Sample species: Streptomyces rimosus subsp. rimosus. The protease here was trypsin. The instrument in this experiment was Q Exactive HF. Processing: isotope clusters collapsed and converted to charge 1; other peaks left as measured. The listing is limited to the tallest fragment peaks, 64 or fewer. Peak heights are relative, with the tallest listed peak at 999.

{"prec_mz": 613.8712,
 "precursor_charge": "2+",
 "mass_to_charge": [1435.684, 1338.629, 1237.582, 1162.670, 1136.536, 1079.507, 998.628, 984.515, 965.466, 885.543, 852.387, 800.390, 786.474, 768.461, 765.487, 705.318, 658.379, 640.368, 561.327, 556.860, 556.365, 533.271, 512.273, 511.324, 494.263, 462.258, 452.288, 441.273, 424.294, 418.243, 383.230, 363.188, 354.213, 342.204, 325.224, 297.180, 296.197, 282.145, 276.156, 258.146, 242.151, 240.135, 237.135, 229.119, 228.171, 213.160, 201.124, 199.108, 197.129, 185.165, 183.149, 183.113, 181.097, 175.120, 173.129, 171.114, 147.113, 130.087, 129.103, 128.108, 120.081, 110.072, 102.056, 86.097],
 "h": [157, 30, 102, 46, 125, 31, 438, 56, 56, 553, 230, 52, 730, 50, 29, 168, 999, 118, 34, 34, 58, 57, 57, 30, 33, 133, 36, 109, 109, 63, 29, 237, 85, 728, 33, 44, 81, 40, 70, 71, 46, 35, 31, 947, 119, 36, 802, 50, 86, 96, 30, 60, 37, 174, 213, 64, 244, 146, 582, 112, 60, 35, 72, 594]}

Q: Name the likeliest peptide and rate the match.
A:
* DLLVKPVVSEK 99%

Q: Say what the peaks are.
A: 147.113 = y1 +K, 276.156 = y2 +E, 363.188 = y3 +S, 462.258 = y4 +V, 561.327 = y5 +V, 658.379 = y6 +P, 786.474 = y7 +K, 885.543 = y8 +V, 998.628 = y9 +L, 556.365 = y10^2+ +L, 229.119 = b2 +DL, 342.204 = b3 +L, 441.273 = b4 +V, 765.487 = b7 +KPV, 129.103 = y1-H2O, 130.087 = y1-NH3, 258.146 = y2-H2O, 640.368 = y6-H2O, 768.461 = y7-H2O, 201.124 = a2, 185.165 = int. LV-CO, 197.129 = int. PV, 213.160 = int. LV, 228.171 = int. VK, 296.197 = int. PVV, 325.224 = int. VKP, 383.230 = int. PVVS, 424.294 = int. VKPV, 512.273 = int. PVVSE, 86.097 = imm(L/I), 102.056 = imm(E)

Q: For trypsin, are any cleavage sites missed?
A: Zero.

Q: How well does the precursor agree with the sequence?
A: That is an error of -0.3 ppm, since the calculated m/z is 613.8714.

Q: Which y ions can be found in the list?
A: y1, y2, y3, y4, y5, y6, y7, y8, y9 and y10.